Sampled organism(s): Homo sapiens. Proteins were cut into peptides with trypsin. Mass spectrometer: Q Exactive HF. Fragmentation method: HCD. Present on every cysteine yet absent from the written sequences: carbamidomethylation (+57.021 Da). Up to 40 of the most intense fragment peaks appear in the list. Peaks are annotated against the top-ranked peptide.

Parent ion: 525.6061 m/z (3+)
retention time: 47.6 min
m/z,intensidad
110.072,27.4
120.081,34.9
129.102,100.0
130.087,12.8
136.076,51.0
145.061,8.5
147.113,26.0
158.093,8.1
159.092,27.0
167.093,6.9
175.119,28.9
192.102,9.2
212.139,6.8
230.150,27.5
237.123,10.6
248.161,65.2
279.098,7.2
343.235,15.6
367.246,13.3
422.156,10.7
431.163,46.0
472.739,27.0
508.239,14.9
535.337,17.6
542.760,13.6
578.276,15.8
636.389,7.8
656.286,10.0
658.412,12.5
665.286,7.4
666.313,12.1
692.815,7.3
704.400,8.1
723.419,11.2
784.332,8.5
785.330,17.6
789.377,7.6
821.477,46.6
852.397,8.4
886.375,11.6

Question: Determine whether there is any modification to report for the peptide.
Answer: Yes, oxidation on M11.

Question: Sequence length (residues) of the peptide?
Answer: It contains 13 residues.

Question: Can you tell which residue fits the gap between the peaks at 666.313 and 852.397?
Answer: Observed 186.084, residue mass 186.079, matched to tryptophan (W).

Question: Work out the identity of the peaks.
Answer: 129.10 y1-H2O | 130.09 y1-NH3 | 147.11 y1 | 159.09 W immonium | 175.12 b3-H2O²⁺ | 367.25 b3 | 535.34 b5 | 636.39 b6 | 666.31 y5 | 723.42 b7 | 852.40 y6

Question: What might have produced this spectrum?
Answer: RPLPATSWEDM[Oxidation]KK
Reliability: 0.99
Lower-ranked matches: none found

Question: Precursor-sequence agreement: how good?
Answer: theoretical_mz=525.6047; error=+2.7 ppm.

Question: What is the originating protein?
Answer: Zinc finger CCHC domain-containing protein 9 (ZCCHC9, Q8N567), residues 14 to 26.